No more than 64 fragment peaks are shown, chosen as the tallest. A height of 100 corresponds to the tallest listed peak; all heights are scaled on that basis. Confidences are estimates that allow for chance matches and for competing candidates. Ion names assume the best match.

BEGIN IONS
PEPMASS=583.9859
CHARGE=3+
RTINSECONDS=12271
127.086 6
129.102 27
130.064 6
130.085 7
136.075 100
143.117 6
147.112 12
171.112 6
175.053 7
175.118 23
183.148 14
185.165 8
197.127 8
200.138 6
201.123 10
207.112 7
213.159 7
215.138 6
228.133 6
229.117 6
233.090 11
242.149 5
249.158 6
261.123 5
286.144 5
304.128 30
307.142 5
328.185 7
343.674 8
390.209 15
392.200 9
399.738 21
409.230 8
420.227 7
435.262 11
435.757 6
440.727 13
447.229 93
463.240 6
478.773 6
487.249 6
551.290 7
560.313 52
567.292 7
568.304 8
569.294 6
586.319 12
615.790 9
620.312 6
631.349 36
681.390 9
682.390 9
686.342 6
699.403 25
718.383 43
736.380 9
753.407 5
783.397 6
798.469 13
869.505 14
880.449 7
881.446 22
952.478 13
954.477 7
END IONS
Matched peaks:
| m/z | ion |
|---|---|
| 175.118 | y1 +R |
| 390.209 | y3 +SQ |
| 447.229 | y4 +G |
| 560.313 | y5 +L |
| 631.349 | y6 +A |
| 718.383 | y7 +S |
| 881.446 | y8 +Y |
| 952.478 | y9 +A |
| 487.249 | b4 |
| 586.319 | b5 +V |
| 699.403 | b6 +L |
| 798.469 | b7 +V |
| 399.738 | b7^2+ |
| 869.505 | b8 +A |
| 568.304 | b5-H2O |
| 569.294 | b5-NH3 |
| 681.390 | b6-H2O |
| 143.117 | internal VA-CO |
| 171.112 | internal VA |
| 185.165 | internal IV-CO |
| 201.123 | internal DI-CO |
| 213.159 | internal IV |
| 229.117 | internal DI |
| 242.149 | internal ALG |
| 328.185 | internal DIV |
| 136.075 | Y immonium |
Proposed peptides: {"(+43.01)-SKDIVLVAYSALGSQR": "near certain, 99%"}
Chemical formula: C76H128N22O25 | Mass error: -3.6 ppm | Intensity explained: 63% | Backbone bonds with an ion: 11 of 15 | Neutral mass: 1748.936 Da | Stretches of unproven order: S1-I4, S14-Q15

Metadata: The biological material was derived from Homo sapiens. Recorded for this sample: material: glioblastoma cell line cells. Ion dissociation was performed by HCD.